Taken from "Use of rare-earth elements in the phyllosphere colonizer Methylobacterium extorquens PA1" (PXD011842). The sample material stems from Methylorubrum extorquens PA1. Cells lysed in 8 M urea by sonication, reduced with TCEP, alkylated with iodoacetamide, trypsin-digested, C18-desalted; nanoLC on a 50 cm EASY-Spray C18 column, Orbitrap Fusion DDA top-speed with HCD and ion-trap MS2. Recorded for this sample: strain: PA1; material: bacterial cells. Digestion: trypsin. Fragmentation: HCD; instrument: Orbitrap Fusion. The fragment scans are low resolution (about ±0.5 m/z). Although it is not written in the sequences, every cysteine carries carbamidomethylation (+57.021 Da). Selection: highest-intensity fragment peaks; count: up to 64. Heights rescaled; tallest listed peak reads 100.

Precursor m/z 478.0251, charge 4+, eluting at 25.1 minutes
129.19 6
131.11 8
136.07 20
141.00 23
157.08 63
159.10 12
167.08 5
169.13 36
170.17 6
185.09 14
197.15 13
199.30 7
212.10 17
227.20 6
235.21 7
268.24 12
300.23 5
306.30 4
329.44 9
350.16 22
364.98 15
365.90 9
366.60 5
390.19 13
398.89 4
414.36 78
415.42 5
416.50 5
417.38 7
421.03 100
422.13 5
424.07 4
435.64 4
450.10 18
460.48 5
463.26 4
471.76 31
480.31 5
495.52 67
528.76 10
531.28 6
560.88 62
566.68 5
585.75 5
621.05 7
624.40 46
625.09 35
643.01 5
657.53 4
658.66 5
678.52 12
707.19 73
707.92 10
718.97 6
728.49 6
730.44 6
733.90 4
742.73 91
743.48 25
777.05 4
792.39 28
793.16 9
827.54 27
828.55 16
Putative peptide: GTAPVAPQRPTPPARPAPK
Confidence: strong
Modifications: none | Error: +1.0 ppm | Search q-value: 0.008 | From protein: Protein translocase subunit SecE (secE, B7KN24) | Position in protein: 45-63 | Precursor neutral mass: 1908.071 Da
Peak labels: 658.66 = y12²⁺; 707.19 = y13²⁺; 471.76 = y13³⁺; 742.73 = y14²⁺; 495.52 = y14³⁺; 792.39 = y15²⁺; 560.88 = y16³⁺; 159.10 = b2; 129.19 = y1-H2O; 141.00 = b2-H2O; 212.10 = b3-H2O; 131.11 = a2